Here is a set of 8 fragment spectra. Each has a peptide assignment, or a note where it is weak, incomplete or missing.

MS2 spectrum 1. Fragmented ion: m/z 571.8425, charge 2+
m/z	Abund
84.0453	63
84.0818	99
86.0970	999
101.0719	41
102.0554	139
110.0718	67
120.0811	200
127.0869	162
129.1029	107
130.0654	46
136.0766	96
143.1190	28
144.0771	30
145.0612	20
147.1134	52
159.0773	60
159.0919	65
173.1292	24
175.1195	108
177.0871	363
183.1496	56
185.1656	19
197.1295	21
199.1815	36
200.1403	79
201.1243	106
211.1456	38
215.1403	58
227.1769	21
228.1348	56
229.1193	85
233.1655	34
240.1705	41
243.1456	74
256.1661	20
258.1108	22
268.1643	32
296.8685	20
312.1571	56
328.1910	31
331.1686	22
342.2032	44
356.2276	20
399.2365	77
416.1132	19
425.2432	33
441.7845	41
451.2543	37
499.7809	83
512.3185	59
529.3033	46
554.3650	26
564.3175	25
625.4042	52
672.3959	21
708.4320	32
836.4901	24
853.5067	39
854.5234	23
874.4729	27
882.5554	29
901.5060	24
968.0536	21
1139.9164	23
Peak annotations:
- y2, 177.0871
- b2, 228.1348
- b3, 399.2365
- b4, 512.3185
- b5, 625.4042
- b7, 853.5067
- y2-H2O, 159.0773
- b7-NH3, 836.4901
- a2, 200.1403
- internal LS-CO, 173.1292
- internal LL-CO, 199.1815
- internal LS, 201.1243
- internal LL, 227.1769
- internal VE, 229.1193
- internal LVE, 342.2032
- E-H2O immonium, 84.0453
- L/I immonium, 86.0970
- E immonium, 102.0554
Leading candidate: LNK(+43.01)LLVELSA 90%
Mods: carbamylation on K3 | Precursor error: -0.2 ppm | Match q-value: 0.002 | Source protein: Chaperone protein HtpG (htpG, Q9I3C5) | Position in protein: 625-634 | Observed mass: 1141.670 Da | Order taken from the database: L1-N2, V6-E7, S9-A10

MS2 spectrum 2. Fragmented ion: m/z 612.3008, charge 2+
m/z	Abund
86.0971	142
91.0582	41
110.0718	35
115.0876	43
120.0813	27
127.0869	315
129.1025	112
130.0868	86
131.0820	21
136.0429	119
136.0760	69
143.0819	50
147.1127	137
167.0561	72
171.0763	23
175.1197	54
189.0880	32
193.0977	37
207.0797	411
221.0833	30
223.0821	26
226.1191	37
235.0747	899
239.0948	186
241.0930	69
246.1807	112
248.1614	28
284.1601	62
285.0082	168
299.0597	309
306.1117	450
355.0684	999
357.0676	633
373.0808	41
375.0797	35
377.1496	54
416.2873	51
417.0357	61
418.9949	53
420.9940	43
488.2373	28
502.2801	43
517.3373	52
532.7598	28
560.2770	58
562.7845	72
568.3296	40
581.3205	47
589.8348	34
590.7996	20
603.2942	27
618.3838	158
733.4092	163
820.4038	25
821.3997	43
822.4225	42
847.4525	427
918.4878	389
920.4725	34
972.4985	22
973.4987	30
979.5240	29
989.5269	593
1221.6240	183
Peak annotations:
- y1, 147.1127
- y2, 246.1807
- y4, 416.2873
- y5, 517.3373
- y6, 618.3838
- y7, 733.4092
- y8, 847.4525
- y9, 918.4878
- y10, 989.5269
- b2, 235.0747
- b3, 306.1117
- b4, 377.1496
- y1-H2O, 129.1025
- y1-NH3, 130.0868
- y10-NH3, 972.4985
- a2, 207.0797
- prec-H2O++, 603.2942
- internal AA-CO, 115.0876
- internal AA, 143.0819
- L/I immonium, 86.0971
Leading candidate: AM(+31.99)AANDTTGLVK 85%
Mods: dioxidation on M2 | Precursor error: +0.6 ppm | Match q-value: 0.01 | Source protein: Dihydrolipoyl dehydrogenase (lpdG, Q9I3D1) | Position in protein: 393-404 | Observed mass: 1222.587 Da | Order taken from the database: A1-M2, G9-L10

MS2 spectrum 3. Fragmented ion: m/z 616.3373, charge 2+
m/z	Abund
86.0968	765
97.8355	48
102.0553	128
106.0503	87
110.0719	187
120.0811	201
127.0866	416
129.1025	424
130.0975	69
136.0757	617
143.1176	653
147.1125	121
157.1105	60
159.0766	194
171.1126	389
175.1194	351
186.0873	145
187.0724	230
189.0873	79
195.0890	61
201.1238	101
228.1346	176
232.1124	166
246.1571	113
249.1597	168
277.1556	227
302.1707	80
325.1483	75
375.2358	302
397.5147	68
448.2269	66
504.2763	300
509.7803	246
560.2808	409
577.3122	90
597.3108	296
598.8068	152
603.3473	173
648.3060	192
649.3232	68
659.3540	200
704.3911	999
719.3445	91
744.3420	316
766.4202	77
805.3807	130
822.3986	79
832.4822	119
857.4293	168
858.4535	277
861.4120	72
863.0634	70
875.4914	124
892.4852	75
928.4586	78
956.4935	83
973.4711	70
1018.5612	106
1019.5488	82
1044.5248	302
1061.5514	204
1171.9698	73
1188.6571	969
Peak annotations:
- y1, 175.1194
- y3, 375.2358
- y4, 504.2763
- y5, 603.3473
- y5++, 302.1707
- y6, 704.3911
- y7, 875.4914
- y9, 1061.5514
- b2, 171.1126
- b3, 228.1346
- b8, 857.4293
- y7-NH3, 858.4535
- y9-NH3, 1044.5248
- a2, 143.1176
- L/I immonium, 86.0968
- E immonium, 102.0553
Leading candidate: GIGEK(+43.01)TVESIR 90%
Mods: carbamylation on K5 | Precursor error: +2.6 ppm | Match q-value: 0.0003 | Observed mass: 1230.660 Da | Order taken from the database: G1-I2, S9-I10

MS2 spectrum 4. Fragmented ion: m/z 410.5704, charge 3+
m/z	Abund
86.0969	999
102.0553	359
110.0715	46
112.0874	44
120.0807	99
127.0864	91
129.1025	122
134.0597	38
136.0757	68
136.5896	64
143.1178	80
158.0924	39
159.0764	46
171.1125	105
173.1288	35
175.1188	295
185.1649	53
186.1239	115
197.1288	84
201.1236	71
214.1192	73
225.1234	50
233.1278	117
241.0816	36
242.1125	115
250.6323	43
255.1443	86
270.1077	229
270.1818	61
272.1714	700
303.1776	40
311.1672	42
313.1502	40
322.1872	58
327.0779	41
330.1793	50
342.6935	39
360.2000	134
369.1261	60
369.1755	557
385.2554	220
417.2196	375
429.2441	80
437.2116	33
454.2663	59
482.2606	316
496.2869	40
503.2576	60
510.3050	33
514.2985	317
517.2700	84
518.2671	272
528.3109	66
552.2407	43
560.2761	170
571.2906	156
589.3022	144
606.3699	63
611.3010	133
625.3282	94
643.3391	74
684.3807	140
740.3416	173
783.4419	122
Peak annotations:
- y1, 175.1188
- y3, 303.1776
- y4, 360.2000
- y5, 417.2196
- y6, 518.2671
- y7, 589.3022
- b3, 330.1793
- b4, 429.2441
- b5, 528.3109
- y1-NH3, 158.0924
- y6-H2O++, 250.6323
- y7-H2O, 571.2906
- y8-H2O, 684.3807
- y8-H2O++, 342.6935
- y9-H2O, 783.4419
- b2-NH3, 242.1125
- b3-NH3, 313.1502
- b5-H2O, 510.3050
- internal AVV, 270.1818
- L/I immonium, 86.0969
- R-NH3 immonium, 112.0874
Leading candidate: SK(+43.01)AVVLATGGAGR 65%; else (+43.01)-SKAVVLATGGAGR 25%
Observed mass: 1228.689 Da

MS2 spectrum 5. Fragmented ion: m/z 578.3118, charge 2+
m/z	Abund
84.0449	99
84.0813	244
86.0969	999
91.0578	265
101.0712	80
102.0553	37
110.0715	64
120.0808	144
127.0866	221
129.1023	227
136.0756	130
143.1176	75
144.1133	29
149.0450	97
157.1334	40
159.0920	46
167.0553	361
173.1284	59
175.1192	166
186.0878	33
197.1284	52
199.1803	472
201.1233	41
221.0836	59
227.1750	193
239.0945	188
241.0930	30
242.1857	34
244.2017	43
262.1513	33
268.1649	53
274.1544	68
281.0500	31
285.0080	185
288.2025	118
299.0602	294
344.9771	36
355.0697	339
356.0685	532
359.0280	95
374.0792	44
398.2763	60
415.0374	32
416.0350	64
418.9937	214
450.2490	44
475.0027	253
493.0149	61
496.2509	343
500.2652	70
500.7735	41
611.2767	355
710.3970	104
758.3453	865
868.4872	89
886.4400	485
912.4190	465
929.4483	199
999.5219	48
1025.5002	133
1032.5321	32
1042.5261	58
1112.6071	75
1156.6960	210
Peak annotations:
- y1, 175.1192
- y4, 496.2509
- y5, 611.2767
- y6, 758.3453
- y7, 929.4483
- y8, 1042.5261
- b2, 227.1750
- b3, 398.2763
- y7-NH3, 912.4190
- y8-NH3, 1025.5002
- a2, 199.1803
- L/I immonium, 86.0969
- F immonium, 120.0808
- Y immonium, 136.0756
Leading candidate: ILK(+43.01)FDGYTR 90%
Mods: carbamylation on K3 | Precursor error: +0.6 ppm | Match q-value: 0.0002 | Source protein: DNA topoisomerase 1 (topA, Q9HZJ5) | Position in protein: 433-441 | Observed mass: 1154.609 Da | Order taken from the database: G6-T8

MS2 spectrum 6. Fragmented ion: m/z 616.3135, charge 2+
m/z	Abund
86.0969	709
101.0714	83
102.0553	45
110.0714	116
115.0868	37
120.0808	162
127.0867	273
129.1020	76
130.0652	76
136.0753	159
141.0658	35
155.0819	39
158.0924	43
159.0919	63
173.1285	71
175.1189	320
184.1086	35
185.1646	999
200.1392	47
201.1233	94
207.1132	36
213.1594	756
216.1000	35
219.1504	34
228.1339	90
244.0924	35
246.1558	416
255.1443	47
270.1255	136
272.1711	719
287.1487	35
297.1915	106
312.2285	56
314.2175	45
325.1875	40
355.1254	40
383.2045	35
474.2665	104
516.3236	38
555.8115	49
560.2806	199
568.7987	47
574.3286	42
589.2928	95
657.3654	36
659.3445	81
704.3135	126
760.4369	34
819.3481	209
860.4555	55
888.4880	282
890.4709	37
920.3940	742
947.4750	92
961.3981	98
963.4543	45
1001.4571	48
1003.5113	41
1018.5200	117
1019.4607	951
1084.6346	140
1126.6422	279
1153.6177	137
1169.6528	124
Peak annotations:
- y1, 175.1189
- y2, 246.1558
- y4, 474.2665
- y5, 589.2928
- y6, 704.3135
- y7, 819.3481
- y8, 920.3940
- y9, 1019.4607
- b2, 213.1594
- b3, 312.2285
- y1-NH3, 158.0924
- y9-H2O, 1001.4571
- a2, 185.1646
- internal VT-CO, 173.1285
- internal VT, 201.1233
- L/I immonium, 86.0969
Leading candidate: VIVTDDDIDAR 99%
Mods: none | Precursor error: +2.6 ppm | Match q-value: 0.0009 | Source protein: 3-octaprenyl-4-hydroxybenzoate carboxy-lyase (ubiD, Q9HTV3) | Position in protein: 395-405 | Observed mass: 1230.612 Da | Order taken from the database: V1-I2, I8-D9

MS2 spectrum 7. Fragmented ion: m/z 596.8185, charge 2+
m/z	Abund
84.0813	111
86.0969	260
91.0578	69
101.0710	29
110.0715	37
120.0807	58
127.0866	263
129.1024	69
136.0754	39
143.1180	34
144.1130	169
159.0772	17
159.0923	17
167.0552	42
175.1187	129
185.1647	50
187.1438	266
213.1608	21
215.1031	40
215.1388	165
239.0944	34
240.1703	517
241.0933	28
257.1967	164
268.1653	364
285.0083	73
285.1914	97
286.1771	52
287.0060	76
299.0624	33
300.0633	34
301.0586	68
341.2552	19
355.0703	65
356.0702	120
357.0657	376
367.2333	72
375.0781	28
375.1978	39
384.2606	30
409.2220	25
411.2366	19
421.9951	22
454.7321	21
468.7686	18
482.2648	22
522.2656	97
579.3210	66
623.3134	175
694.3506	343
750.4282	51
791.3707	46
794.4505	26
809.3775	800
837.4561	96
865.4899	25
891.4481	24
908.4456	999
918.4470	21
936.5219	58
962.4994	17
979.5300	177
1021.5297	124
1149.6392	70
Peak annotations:
- y1, 175.1187
- y3, 375.1978
- y4, 522.2656
- y5, 623.3134
- y6, 694.3506
- y7, 809.3775
- y8, 908.4456
- y9, 1021.5297
- b2, 285.1914
- b3, 384.2606
- y7-H2O, 791.3707
- b2-NH3, 268.1653
- b3-NH3, 367.2333
- b4-NH3, 482.2648
- a1, 144.1130
- a2, 257.1967
- internal LV-CO, 185.1647
- internal LV, 213.1608
- internal VD, 215.1031
- L/I immonium, 86.0969
- F immonium, 120.0807
Leading candidate: K(+43.01)LVDATFAER 90%
Mods: carbamylation on K1 | Precursor error: -2.0 ppm | Source protein: Succinylornithine transaminase/acetylornithine aminotransferase (aruC, O30508) | Position in protein: 92-101 | Observed mass: 1191.622 Da | Order taken from the database: A8-E9

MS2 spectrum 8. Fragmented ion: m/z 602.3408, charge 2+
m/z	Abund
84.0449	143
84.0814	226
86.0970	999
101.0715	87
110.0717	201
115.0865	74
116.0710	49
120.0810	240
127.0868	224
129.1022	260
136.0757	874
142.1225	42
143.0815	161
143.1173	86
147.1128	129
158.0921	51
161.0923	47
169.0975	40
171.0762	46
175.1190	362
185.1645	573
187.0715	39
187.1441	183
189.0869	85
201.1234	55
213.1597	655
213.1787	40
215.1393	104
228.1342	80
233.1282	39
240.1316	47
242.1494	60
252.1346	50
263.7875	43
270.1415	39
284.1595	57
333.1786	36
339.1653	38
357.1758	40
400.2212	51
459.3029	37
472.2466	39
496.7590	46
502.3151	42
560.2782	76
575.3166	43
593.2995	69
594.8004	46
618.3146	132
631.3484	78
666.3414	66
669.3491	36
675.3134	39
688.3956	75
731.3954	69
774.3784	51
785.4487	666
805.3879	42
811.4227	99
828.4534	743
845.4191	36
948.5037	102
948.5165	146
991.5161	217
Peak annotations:
- y1, 147.1128
- y3, 333.1786
- y5, 618.3146
- y6, 731.3954
- y7, 828.4534
- y8, 991.5161
- b2, 213.1597
- y1-H2O, 129.1022
- y7-NH3, 811.4227
- a2, 185.1645
- internal AD, 187.0715
- internal IN, 228.1342
- K-NH3 immonium, 84.0814
- L/I immonium, 86.0970
- Y immonium, 136.0757
Leading candidate: VLYPINK(+43.01)ADK 90%
Mods: carbamylation on K7 | Precursor error: +0.9 ppm | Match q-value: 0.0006 | Source protein: Glucans biosynthesis protein G (opgG, Q9HUA5) | Position in protein: 148-157 | Observed mass: 1202.667 Da | Order taken from the database: V1-L2, N6-K7, A8-D9

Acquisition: The sample was prepared from Pseudomonas aeruginosa BWHPSA046. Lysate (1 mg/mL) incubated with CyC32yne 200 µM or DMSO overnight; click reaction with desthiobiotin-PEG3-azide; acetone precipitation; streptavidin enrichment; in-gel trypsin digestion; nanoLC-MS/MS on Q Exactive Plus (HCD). Protein digestion was performed with trypsin. MS/MS acquired on Q Exactive Plus. The software merged each recognised isotope cluster into one peak at charge 1.